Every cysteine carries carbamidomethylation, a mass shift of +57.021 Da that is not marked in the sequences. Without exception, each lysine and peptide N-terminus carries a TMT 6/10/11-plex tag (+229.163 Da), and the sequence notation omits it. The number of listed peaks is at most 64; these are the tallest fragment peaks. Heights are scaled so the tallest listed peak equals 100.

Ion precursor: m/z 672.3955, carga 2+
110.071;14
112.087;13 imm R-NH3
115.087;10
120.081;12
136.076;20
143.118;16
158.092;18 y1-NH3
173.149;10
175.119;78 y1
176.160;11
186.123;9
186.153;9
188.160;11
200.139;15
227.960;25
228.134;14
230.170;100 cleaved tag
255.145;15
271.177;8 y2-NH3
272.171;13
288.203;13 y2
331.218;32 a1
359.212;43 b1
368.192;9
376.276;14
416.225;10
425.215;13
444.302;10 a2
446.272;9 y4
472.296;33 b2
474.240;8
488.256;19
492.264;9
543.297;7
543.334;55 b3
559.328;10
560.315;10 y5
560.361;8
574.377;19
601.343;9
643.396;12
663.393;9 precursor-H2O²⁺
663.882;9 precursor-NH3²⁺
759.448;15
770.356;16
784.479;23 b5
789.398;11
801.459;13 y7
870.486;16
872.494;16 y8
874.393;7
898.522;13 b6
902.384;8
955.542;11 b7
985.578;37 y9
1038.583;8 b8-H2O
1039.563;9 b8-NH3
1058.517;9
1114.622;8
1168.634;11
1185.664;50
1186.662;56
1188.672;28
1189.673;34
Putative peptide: ELAQLNGTLR (99%)
PTMs: only the fixed ones | Formula: C55[13C]4H103N16[15N]O18 | Theoretical neutral mass: 1342.7772 Da | Precursor error: -0.5 ppm | Matched intensity: 48% | Cleavages seen: 8 of 9 | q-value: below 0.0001 | Observed mass: 1342.776 Da | Stretches of unproven order: Q4-L5

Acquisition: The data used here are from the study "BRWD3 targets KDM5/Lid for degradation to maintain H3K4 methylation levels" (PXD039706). Sample from Drosophila melanogaster. Proteins were digested with trypsin. Setup: Orbitrap Fusion, HCD.